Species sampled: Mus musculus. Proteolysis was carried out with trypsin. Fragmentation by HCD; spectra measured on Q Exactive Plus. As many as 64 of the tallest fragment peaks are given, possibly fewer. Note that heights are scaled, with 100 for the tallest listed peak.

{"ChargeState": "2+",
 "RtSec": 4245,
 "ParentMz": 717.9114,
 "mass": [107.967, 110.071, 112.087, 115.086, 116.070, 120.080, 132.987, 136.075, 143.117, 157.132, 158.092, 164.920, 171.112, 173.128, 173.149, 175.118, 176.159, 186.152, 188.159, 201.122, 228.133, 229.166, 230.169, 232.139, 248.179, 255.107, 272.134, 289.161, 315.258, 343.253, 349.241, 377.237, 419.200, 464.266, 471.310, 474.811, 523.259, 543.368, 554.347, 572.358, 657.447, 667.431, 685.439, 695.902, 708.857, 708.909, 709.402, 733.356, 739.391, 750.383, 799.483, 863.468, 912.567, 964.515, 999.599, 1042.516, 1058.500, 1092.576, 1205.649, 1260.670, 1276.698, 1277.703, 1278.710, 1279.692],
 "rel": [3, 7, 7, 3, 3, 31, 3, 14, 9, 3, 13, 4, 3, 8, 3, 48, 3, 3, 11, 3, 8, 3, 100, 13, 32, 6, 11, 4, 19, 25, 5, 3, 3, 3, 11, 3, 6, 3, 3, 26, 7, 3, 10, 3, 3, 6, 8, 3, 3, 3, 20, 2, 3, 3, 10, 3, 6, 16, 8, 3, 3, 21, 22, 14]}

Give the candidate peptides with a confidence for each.
[TMT6plex]-LQTINLSFNR [near certain, 99%]

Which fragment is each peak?
imm. R-NH3: 112.087
imm. F: 120.080
y(1)-NH3: 158.092
int LS-CO: 173.128
y(1): 175.118
int LS: 201.122
int IN: 228.133
whole tag: 230.169
y(2)-NH3: 272.134
y(2): 289.161
a(1): 315.258
b(1): 343.253
y(3)-NH3: 419.200
b(2): 471.310
y(4): 523.259
b(3)-H2O: 554.347
b(3): 572.358
a(4): 657.447
b(4)-H2O: 667.431
b(4): 685.439
precursor-H2O²⁺: 708.909
precursor-NH3²⁺: 709.402
y(6)-NH3: 733.356
y(6): 750.383
b(5): 799.483
y(7): 863.468
b(6): 912.567
y(8): 964.515
b(7): 999.599
y(9): 1092.576